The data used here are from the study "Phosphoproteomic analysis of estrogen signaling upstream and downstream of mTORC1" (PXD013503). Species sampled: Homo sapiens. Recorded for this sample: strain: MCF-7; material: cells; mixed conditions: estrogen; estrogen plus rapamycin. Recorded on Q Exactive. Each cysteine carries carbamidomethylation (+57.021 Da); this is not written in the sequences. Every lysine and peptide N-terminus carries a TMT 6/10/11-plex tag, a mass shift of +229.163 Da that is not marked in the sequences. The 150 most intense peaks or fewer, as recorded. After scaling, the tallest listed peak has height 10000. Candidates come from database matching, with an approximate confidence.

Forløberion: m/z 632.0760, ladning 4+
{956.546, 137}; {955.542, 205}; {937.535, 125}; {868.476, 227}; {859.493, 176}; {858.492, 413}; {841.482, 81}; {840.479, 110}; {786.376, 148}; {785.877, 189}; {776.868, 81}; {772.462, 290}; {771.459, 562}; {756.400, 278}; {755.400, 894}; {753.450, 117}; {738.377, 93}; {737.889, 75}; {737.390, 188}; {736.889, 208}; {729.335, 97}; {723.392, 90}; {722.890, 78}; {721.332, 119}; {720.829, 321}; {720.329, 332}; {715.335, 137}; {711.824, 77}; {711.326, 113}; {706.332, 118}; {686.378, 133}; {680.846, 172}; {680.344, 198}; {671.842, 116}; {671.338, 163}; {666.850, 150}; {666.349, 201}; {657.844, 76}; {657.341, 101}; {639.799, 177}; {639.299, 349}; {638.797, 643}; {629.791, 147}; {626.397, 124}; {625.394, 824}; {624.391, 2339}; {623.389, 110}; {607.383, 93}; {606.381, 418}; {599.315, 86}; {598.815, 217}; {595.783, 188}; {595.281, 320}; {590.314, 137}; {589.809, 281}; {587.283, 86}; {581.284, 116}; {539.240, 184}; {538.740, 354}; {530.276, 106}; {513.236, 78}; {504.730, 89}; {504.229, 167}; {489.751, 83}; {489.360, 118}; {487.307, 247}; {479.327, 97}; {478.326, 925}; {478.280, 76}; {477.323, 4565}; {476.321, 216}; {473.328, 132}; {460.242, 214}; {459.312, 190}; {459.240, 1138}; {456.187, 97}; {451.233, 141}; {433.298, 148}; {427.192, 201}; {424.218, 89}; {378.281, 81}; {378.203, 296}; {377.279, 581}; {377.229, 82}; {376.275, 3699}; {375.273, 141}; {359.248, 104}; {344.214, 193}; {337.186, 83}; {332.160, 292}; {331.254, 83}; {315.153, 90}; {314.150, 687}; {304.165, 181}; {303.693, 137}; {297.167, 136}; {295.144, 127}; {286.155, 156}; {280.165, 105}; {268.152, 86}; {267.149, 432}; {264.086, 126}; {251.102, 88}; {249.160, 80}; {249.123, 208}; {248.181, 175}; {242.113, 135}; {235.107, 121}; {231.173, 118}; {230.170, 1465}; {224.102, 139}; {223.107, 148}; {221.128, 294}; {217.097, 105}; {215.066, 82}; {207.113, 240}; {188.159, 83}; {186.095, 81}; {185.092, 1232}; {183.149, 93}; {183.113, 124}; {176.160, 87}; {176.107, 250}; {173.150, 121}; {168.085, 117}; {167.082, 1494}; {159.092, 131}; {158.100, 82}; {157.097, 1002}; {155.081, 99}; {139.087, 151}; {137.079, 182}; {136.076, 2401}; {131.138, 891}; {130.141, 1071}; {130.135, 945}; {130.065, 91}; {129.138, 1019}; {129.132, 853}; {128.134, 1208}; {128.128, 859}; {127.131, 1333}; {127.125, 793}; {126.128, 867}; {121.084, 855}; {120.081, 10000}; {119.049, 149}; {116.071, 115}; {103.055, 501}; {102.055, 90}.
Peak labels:
376.275: y1
477.323: y2
624.391: y3
771.459: y4
858.492: y5
955.542: y6
478.280: y6++
344.214: b1
459.240: b2
530.276: b3
686.378: b4
427.192: b5++
504.229: b7++
729.335: b11++
785.877: b12++
359.248: y1-NH3
459.312: y2-H2O
606.381: y3-H2O
303.693: y3-H2O++
753.450: y4-H2O
377.229: y4-H2O++
840.479: y5-H2O
937.535: y6-H2O
755.400: b5-H3PO4
378.203: b5-H3PO4++
538.740: b8-H2O++
595.281: b9-H2O++
598.815: b10-H3PO4++
638.797: b10-H2O++
680.344: b11-H3PO4++
720.329: b11-H2O++
736.889: b12-H3PO4++
776.868: b12-H2O++
155.081: internal-PG
157.097: internal-PS-CO
167.082: internal-PS-H2O
185.092: internal-PS
207.113: internal-SF-CO
217.097: internal-SF-H2O
221.128: internal-FT-CO
223.107: internal-SY-CO
224.102: internal-PGS-H2O
235.107: internal-SF
242.113: internal-PGS
249.123: internal-FT
251.102: internal-SY
267.149: internal-FF-CO
295.144: internal-FF
314.150: internal-PSF-H2O
332.160: internal-PSF
120.081: imm(F)
136.076: imm(Y)
230.170: whole tag
126.128: reporter
127.125: reporter
127.131: reporter
128.128: reporter
128.134: reporter
129.132: reporter
129.138: reporter
130.135: reporter
130.141: reporter
131.138: reporter
121.084: imm(F) isotope
137.079: imm(Y) isotope
158.100: internal-PS-CO isotope
168.085: internal-PS-H2O isotope
186.095: internal-PS isotope
231.173: whole tag isotope
268.152: internal-FF-CO isotope
315.153: internal-PSF-H2O isotope
377.279: y1 isotope
378.281: y1 2nd isotope
460.242: b2 isotope
478.326: y2 isotope
479.327: y2 2nd isotope
504.730: b7++ isotope
539.240: b8-H2O++ isotope
595.783: b9-H2O++ isotope
599.315: b10-H3PO4++ isotope
607.383: y3-H2O isotope
625.394: y3 isotope
626.397: y3 2nd isotope
639.299: b10-H2O++ isotope
639.799: b10-H2O++ 2nd isotope
680.846: b11-H3PO4++ isotope
720.829: b11-H2O++ isotope
721.332: b11-H2O++ 2nd isotope
737.390: b12-H3PO4++ isotope
737.889: b12-H3PO4++ 2nd isotope
756.400: b5-H3PO4 isotope
772.462: y4 isotope
786.376: b12++ isotope
841.482: y5-H2O isotope
859.493: y5 isotope
956.546: y6 isotope
Match: NDARS[Phospho]PGSISYLPSFFTK (very strong)
Formula: C106[13C]8H176N25[15N]2O35P; Theoretical neutral mass: 2524.2769 Da; Precursor error: -0.8 ppm; Share of listed intensity explained: 89%; Source protein: Nuclear receptor corepressor 1 (NCOR1, O75376); Position in protein: 2180-2197; Order not fixed by the main ion series: P6-G7, S8-Y11